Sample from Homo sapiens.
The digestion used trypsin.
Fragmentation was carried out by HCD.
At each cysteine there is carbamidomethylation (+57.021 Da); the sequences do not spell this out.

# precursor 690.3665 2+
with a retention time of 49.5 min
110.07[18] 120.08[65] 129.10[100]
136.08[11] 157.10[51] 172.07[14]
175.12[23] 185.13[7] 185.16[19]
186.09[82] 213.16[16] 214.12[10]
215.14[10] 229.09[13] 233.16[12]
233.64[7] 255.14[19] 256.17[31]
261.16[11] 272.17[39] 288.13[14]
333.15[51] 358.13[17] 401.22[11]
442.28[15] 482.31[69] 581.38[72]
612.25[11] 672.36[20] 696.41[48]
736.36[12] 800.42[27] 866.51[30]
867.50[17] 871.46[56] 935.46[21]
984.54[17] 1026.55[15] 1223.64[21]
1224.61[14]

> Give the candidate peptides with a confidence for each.
(carb)-IGGNEGIDVPIPR
Reliability: almost certain

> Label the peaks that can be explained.
y1 = 175.12, y2 = 272.17, y4 = 482.31, y5 = 581.38, y6 = 696.41, y8 = 866.51, y12 = 1223.64, b1 = 157.10, b2 = 214.12, y2-NH3 = 255.14, a1 = 129.10, internal GN = 172.07, internal GGN = 229.09, internal GGNE = 358.13

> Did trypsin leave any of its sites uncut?
No, none.

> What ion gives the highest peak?
The ion a1 accounts for m/z 129.10: the first residue (I), charge 1+, minus CO.

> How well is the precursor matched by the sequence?
Referenced to the computed m/z of 690.3675, the error is -1.5 ppm.

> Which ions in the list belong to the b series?
b1 and b2.